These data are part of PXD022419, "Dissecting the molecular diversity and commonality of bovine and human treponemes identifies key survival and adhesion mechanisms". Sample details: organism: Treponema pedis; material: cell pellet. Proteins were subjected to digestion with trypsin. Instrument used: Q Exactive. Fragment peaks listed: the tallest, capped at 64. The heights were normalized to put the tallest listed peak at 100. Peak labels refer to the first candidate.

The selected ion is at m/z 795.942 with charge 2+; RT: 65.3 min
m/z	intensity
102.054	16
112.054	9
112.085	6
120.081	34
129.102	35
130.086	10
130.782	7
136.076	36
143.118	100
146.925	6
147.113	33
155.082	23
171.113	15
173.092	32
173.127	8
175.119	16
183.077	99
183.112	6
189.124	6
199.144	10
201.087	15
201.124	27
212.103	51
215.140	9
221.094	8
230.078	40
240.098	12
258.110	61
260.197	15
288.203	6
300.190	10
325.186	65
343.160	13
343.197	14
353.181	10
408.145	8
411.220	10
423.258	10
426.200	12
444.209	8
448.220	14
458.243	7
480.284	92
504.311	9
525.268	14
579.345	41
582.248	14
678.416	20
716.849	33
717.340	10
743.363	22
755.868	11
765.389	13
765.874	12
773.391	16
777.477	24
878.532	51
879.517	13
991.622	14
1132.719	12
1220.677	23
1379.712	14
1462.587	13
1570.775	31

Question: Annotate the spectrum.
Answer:
102.054 → a1
129.102 → y1-18
130.086 → y1-17
136.076 → imm(Y)
143.118 → int GI-28
147.113 → y1
171.113 → int GI
173.092 → a2
173.127 → int TV-28
183.077 → b2-18
183.112 → int TV-18
199.144 → int VV
201.087 → b2
201.124 → int TV
215.140 → int IT
221.094 → int GY
230.078 → int ND
240.098 → b3-18
258.110 → b3
260.197 → y2
300.190 → int TVV
343.160 → int IND
353.181 → b4-18
423.258 → y3
444.209 → int NDIT
480.284 → y4
579.345 → y5
582.248 → b6-18
678.416 → y6
777.477 → y7
878.532 → y8
991.622 → y9
1220.677 → y11

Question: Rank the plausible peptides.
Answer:
1. EAGINDITVVVGYLK - 99%